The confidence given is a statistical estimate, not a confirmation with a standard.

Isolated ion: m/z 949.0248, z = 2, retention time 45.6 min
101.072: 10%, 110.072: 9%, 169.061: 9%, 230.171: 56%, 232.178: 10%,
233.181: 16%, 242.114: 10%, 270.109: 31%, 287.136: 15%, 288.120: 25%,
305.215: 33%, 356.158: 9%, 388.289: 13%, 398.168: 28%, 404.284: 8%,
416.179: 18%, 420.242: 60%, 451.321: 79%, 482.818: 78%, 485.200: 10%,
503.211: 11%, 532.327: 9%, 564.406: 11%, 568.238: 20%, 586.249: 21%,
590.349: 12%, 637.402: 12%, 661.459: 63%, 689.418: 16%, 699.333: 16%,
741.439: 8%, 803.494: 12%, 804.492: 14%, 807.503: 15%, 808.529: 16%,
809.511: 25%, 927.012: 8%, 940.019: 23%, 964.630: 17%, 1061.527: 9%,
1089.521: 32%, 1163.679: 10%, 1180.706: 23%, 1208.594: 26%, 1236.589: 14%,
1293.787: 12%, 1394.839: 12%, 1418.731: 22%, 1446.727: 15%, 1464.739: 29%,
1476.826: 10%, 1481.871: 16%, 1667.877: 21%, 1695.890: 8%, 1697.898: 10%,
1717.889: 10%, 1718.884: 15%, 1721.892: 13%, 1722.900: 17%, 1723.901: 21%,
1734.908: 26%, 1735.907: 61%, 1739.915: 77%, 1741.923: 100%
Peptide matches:
* [+42.0106]-SGTQSTITDRFPLK[+304.2071] (0.99)
Calculated mass: 1896.0277 Da
Explained intensity: 43%
Bonds covered: 10 of 13
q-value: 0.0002
Source protein: Rho guanine nucleotide exchange factor 12 (Arhgef12, Q8R4H2)
Protein positions: 2-15
Taxon: Mus musculus
Order not fixed by the main ion series: S1-T3, T8-D9
Marked peaks: 451.321 y1, 564.406 y2, 661.459 y3, 808.529 y4, 964.630 y5, 1180.706 y7, 1293.787 y8, 1394.839 y9, 1481.871 y10, 741.439 y10^2, 288.120 b3, 416.179 b4, 503.211 b5, 1089.521 b10, 1236.589 b11, 1446.727 b13, 1163.679 y7-NH3, 169.061 b2-H2O, 270.109 b3-H2O, 398.168 b4-H2O, 485.200 b5-H2O, 586.249 b6-H2O, 699.333 b7-H2O, 1061.527 a10, 1208.594 a11, 1418.731 a13, 940.019 precursor-H2O^2, 287.136 int GTQ, 101.072 imm. Q, 305.215 tag ion

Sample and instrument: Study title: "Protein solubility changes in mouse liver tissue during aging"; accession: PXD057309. Taxon: Mus musculus. Conditions of this sample: run type: fraction series; material: liver; fraction: 40. The enzyme used for digestion was trypsin. Fragmentation by HCD; spectra measured on Orbitrap Exploris 480.